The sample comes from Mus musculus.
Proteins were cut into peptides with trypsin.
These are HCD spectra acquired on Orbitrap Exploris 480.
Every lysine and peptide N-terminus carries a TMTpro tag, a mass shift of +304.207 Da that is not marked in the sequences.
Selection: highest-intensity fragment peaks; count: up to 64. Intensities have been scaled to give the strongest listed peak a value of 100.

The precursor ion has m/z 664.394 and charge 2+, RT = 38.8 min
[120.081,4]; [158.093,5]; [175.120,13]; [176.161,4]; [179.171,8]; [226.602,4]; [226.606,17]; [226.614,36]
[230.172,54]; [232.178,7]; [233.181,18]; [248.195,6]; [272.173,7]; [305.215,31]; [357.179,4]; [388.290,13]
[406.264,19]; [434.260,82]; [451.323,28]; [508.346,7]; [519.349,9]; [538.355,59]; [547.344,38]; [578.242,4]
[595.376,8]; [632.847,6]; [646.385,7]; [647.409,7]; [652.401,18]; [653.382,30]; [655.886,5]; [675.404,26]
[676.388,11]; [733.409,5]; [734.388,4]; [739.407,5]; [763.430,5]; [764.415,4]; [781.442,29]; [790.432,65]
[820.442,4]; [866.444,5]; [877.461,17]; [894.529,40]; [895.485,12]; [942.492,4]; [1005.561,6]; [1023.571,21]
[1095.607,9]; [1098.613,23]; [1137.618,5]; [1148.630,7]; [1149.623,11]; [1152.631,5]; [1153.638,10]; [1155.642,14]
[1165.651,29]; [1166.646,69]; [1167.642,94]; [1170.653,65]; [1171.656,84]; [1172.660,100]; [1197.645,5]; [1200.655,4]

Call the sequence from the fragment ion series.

For the precursor at m/z 664.394 in charge state 2+, the neutral mass is 1326.773 Da.

Here is the y series, read from the C-terminus and starting from water plus a proton (19.018):
y1 451.323: +432.305 = K(+304.21)
y2 508.346: +57.023 = G
y3 595.376: +87.030 = S
y4 652.401: +57.025 = G
y5 781.442: +129.041 = E
y6 894.529: +113.087 = L/I
Delta (MH+ - last y): 433.25 = E with the terminal +304.21

Start at 1.007 (a proton) and follow the b series from the N-terminus:
b1 434.260: +433.253 = E with the terminal +304.21
b2 547.344: +113.084 = L/I
b3 676.388: +129.044 = E
b4 733.409: +57.021 = G
b5 820.442: +87.033 = S
b6 877.461: +57.019 = G
Subtract the last b ion from the whole peptide (MH+, less water): 432.31 = K(+304.21)

The matching peptide is ELEGSGK; 1326.764 Da is its calculated mass. These steps cannot tell L from I.

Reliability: 99%
Peak identities:
ion	m/z
y1	451.32
y2	508.35
y3	595.38
y4	652.40
y5	781.44
y6	894.53
b1	434.26
b2	547.34
b3	676.39
b4	733.41
b5	820.44
b6	877.46
y5-H2O	763.43
y5-NH3	764.42
a1	406.26
a2	519.35
parent-NH3++	655.89
whole tag	305.22